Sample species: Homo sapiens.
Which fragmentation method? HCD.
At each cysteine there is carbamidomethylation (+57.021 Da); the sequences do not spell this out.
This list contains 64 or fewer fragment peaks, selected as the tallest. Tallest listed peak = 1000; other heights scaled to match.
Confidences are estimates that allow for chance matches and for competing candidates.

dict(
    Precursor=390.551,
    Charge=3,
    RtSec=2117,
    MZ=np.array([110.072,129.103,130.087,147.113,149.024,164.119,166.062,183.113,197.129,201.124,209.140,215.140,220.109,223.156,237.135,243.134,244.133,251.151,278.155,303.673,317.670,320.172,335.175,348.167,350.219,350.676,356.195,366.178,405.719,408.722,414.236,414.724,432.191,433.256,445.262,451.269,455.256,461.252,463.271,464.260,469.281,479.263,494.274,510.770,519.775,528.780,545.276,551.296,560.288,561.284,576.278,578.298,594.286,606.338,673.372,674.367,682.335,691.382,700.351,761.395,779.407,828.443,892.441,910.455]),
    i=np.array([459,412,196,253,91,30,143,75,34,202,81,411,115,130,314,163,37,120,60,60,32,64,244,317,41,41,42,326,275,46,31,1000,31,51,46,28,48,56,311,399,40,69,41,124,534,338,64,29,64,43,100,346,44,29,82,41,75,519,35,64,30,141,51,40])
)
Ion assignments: 147.113 y1; 278.155 y2; 335.175 y3; 463.271 y4; 578.298 y5; 691.382 y6; 828.443 y7; 414.724 y7^2; 464.260 y8^2; 528.780 y9^2; 243.134 b2; 479.263 b4; 129.103 y1-H2O; 130.087 y1-NH3; 445.262 y4-H2O; 560.288 y5-H2O; 673.372 y6-H2O; 405.719 y7-H2O^2; 455.256 y8-H2O^2; 519.775 y9-H2O^2; 461.252 b4-H2O; 215.140 a2; 451.269 a4; 209.140 internal VH-CO; 223.156 internal HI-CO; 237.135 internal VH; 251.151 internal HI; 348.167 internal EVH-H2O; 350.219 internal VHI; 366.178 internal EVH; 414.236 internal IDKG; 432.191 internal DKGM; 494.274 internal HIDK; 110.072 imm H
Proposed peptides: {"LEVHIDKGMK": 0.99}
Molecular formula: C51H88N14O15S
Theoretical neutral mass: 1168.6274 Da
Matched intensity: 81%
Backbone bonds with an ion: 9 of 9
Measured neutral mass: 1168.631 Da
Order not fixed by the main ion series: none